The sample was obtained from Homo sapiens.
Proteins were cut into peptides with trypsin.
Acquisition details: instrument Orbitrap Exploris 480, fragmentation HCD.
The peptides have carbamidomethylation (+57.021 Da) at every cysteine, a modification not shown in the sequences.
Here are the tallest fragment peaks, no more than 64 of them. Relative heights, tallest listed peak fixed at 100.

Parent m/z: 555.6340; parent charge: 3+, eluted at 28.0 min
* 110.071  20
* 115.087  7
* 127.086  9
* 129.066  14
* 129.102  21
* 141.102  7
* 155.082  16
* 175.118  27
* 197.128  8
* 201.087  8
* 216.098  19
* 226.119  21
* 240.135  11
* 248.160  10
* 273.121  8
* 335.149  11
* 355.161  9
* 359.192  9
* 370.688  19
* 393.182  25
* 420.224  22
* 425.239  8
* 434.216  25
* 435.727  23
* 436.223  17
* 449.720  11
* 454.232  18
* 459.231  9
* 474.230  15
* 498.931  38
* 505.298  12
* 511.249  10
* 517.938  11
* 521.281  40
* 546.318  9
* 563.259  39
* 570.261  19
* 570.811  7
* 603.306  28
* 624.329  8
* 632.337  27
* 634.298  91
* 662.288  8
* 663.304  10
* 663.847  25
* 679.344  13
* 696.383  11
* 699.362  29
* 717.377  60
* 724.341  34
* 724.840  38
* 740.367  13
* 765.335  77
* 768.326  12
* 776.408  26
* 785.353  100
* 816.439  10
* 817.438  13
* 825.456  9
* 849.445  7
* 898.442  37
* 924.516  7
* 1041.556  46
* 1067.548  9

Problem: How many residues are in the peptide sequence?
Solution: 16 amino acid residues.

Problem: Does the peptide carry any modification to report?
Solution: No, nothing to report.

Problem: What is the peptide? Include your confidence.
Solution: IGPAGEVPQVPDKETK (confidence 99%)

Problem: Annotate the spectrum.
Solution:
y2	248.160
y4	505.298
y6	717.377
y6^2	359.192
y7	816.439
y9	1041.556
y9^2	521.281
y10^2	570.811
y12^2	663.847
y13^2	699.362
y14^3	498.931
y15^2	776.408
y15^3	517.938
b7	624.329
b9	849.445
y1-H2O	129.102
int. GPA	226.119
int. PAGE	355.161
int. EVPQ	454.232
Looks chimeric with: SQSRPNDIMAEVCR, 3+, precursor 554.93. Ions: y1 175.118, b2 216.098, y2 335.149, y3 434.216, b4 459.231, y4 563.259, y5 634.298, y6 765.335, b7 785.353, b8 898.442